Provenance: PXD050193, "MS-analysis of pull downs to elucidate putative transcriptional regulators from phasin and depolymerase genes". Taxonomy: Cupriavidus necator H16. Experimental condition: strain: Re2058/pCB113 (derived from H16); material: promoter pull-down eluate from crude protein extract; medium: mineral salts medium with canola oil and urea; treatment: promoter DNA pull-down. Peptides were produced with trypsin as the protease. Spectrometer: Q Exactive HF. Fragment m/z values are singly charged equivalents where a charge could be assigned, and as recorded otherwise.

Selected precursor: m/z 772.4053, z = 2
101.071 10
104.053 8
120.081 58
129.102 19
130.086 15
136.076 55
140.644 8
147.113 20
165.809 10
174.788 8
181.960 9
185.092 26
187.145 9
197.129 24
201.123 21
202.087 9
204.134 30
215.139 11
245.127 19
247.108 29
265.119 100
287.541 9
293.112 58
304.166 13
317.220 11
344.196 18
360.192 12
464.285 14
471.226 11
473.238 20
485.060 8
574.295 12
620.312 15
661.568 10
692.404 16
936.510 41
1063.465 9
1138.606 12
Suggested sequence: EYLTTPFVEFIGK
Match probability: 99%
PTMs: none | Formula: C75H110N14O21 | Precursor error: -0.6 ppm | Matched intensity: 70% | Bond coverage: 8 of 12 | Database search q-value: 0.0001 | Protein match: Serine protein kinase (prkA, Q0K3C7) | Measured neutral mass: 1542.796 Da | Order not shown by the fragments: E1-Y2, P6-F7, V8-E9
Explained peaks: 120.081: Imm-F, 129.102: y1-H2O+, 130.086: y1-NH3+, 136.076: Imm-Y, 147.113: y1+, 187.145: LT-CO internal, 197.129: LT-H2O internal, 204.134: y2+, 215.139: LT internal, 245.127: PF internal, 265.119: a2+, 293.112: b2+, 317.220: y3+, 344.196: PFV internal, 464.285: y4+, 473.238: PFVE internal, 692.404: y6+, 936.510: y8+, 1138.606: y10+